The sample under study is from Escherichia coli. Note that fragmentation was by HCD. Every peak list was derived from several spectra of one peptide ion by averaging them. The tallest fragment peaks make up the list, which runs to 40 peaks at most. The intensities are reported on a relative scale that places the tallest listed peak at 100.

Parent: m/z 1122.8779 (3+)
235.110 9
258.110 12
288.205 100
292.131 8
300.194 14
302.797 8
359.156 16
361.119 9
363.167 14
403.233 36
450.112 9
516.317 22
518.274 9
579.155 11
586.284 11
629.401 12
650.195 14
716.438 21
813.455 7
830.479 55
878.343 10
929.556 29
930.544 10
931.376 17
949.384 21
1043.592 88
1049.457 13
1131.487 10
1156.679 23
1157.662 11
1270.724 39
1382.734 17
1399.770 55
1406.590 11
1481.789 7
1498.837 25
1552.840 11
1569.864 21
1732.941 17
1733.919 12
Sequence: SLVC[Carbamidomethyl]EC[Carbamidomethyl]EAVTAGEVQ[Deamidated]YAVENLNVNSLLDLR, 0.99
Formula: C142H232N38O52S2
Bond coverage: 18 of 29
Protein match: Anaerobic glycerol-3-phosphate dehydrogenase subunit A (glpA, P0A9C0)
Matched peaks: 288.21 y2, 1043.59 y9, 830.48 y7, 1399.77 y12, 1270.72 y11, 403.23 y3, 929.56 y8, 1498.84 y13, 1156.68 y10, 516.32 y4, 716.44 y6, 1569.86 y14, 949.38 b8, 1382.73 y12-17, 931.38 b8-18, 1732.94 y15, 359.16 internal TAGE, 300.19 b3, 1733.92 y15 13C, 629.40 y5, 258.11 internal AGE, 579.16 internal C[Carbamidomethyl]EC[Carbamidomethyl]E, 1552.84 y14-17, 1406.59 b13, 930.54 y8 13C, 878.34 b7, 1131.49 b10-18, 450.11 internal C[Carbamidomethyl]EC[Carbamidomethyl], 235.11 internal YA, 361.12 internal C[Carbamidomethyl]EA, 1481.79 y13-17, 813.46 y7-17